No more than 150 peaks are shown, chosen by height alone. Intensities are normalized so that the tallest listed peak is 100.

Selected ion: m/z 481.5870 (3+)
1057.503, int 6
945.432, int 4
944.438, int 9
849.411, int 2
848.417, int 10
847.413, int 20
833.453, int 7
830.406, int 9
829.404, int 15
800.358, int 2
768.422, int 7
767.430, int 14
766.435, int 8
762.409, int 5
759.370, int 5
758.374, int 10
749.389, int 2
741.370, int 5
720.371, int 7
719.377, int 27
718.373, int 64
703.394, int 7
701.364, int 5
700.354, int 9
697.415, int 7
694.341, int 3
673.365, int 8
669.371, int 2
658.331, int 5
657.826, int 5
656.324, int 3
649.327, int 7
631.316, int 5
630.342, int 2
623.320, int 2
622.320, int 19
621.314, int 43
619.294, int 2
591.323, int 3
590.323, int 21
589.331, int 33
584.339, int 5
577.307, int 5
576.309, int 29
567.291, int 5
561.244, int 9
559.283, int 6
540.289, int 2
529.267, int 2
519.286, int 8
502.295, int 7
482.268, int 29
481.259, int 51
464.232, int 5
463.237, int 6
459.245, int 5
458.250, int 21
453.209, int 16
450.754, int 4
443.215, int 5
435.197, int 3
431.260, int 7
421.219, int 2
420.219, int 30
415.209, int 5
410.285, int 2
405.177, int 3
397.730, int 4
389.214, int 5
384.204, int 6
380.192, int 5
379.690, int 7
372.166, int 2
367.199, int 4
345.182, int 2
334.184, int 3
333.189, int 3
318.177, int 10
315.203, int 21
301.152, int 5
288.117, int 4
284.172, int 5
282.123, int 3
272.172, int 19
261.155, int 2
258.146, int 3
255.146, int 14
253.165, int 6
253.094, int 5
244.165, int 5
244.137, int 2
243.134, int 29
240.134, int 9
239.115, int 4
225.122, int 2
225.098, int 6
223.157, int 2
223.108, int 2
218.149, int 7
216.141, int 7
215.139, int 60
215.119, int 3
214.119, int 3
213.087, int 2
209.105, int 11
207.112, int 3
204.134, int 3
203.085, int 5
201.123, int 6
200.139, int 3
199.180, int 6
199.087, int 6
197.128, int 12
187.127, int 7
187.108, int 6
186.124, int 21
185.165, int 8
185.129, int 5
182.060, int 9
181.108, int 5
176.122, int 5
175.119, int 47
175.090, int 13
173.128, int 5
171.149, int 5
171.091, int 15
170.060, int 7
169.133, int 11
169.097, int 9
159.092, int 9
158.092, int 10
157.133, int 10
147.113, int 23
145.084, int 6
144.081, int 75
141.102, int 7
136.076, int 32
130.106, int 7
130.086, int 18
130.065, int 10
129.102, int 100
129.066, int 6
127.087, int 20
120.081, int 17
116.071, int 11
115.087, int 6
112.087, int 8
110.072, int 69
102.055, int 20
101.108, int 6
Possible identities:
1) KKELDAHYWPR, probability 99%
Molecular formula: C67H99N19O17; Precursor error: -5.2 ppm; Share of listed intensity explained: 30%; Cleavages seen: 10 of 10; Protein match: Heat shock protein 90-associated (hsp90a, F5HII2); Taxon: Neurospora crassa; Order not fixed by the main ion series: none
Explained peaks: 129.102 -> b2²⁺, 110.072 -> immonium H, 175.119 -> y1, 621.314 -> y4, 136.076 -> immonium Y, 458.250 -> y3, 102.055 -> immonium E, 272.172 -> y2, 622.320 -> y4 13C, 829.404 -> y6, 255.146 -> y2-NH3, 158.092 -> y1-NH3, 758.374 -> y5, 159.092 -> immonium W, 944.438 -> y7, 830.406 -> y6 13C, 112.087 -> immonium R-NH3, 379.690 -> y5²⁺, 101.108 -> a1, 380.192 -> y5²⁺ 13C, 415.209 -> y6²⁺, 176.122 -> y1 13C, 658.331 -> y10²⁺ 13C, 657.826 -> y10²⁺, 623.320 -> y4 13C2, 529.267 -> y8²⁺, 372.166 -> int AHY

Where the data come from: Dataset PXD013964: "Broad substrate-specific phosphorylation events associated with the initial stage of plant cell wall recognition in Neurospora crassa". Sample origin: Neurospora crassa. Sample details: strain: FGSC 2489; genotype: wild type; medium: Vogel's salts, pre-grown on 2% sucrose; treatment: glucomannodextrins; dose: 2 mM; time: 2 minute. Proteins were subjected to digestion with trypsin. Spectra from Q Exactive.